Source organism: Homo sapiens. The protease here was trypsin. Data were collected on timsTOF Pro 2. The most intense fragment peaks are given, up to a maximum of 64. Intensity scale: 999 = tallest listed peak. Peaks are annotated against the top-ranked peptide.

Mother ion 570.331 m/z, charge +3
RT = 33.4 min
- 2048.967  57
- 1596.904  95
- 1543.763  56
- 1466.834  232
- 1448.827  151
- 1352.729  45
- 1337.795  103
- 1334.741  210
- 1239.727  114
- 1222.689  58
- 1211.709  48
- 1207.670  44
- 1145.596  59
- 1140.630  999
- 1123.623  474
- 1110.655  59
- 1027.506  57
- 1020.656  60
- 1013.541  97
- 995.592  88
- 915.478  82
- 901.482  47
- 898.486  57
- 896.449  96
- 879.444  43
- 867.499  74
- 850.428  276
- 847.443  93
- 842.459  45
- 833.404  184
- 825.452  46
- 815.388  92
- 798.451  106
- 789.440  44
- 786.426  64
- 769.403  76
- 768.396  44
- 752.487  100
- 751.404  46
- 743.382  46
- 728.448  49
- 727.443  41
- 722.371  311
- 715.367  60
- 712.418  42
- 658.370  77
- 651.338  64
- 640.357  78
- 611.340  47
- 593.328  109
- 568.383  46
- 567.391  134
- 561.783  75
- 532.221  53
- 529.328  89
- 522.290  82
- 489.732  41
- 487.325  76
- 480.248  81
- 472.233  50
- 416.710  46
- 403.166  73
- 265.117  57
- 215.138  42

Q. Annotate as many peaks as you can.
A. 1466.834 = y13, 1334.741 = b12-H2O, 1448.827 = b13-NH3, 567.391 = y5, 798.451 = y14^2+, 1337.795 = y12, 1110.655 = y10, 1352.729 = b12, 842.459 = b7, 789.440 = y14-H2O^2+, 215.138 = a2

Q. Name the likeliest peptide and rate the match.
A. LEEVKDKDGKPLLPK
Chance of being right: 0.99
Lower-ranked matches: none in contention

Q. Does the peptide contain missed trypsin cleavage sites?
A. 2 in total, after K5 and K7.